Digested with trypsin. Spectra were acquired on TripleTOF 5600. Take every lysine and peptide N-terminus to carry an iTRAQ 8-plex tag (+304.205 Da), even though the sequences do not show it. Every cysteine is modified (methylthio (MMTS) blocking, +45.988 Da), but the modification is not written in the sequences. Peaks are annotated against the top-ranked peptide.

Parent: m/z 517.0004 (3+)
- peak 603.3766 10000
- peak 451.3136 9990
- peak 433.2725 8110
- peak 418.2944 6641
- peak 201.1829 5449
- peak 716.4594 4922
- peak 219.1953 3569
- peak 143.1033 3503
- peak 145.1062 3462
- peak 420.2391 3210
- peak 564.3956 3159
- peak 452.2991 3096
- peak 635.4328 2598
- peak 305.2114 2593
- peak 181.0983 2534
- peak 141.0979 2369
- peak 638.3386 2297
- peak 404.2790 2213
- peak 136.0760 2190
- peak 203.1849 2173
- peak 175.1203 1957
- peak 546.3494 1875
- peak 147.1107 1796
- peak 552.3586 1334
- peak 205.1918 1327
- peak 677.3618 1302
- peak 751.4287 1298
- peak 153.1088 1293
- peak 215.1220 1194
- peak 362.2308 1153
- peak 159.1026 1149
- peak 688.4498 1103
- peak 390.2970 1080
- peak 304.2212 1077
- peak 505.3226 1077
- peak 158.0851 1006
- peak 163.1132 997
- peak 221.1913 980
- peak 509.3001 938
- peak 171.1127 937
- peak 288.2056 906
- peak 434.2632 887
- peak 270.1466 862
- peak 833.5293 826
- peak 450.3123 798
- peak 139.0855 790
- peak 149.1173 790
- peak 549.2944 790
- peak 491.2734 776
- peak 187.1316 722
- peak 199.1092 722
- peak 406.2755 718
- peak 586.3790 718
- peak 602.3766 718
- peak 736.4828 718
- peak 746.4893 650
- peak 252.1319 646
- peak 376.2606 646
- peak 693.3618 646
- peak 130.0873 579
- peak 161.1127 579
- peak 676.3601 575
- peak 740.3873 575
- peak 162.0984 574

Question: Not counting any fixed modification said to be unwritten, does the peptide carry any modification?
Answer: The answer is no.

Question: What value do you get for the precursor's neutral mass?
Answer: Taking the proton mass 1.00728 off the m/z and then multiplying by 3 gives 1547.979 Da.

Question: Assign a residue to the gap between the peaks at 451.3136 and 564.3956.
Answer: For a gap of 113.0820, the match is leucine or isoleucine (L/I), with residue mass 113.0841.

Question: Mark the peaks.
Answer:
305.21: tag ion
433.27: b_1
451.31: y_1
546.35: b_2
564.40: y_2
603.38: b_3
635.43: y_3
716.46: b_4
736.48: y_4
833.53: y_5

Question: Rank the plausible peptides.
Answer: QLGLPTALK, secure, 99%

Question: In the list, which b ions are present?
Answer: b1, b2, b3 and b4.

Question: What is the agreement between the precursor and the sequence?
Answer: The m/z should be 517.0026 in theory, so the error is -4.3 ppm.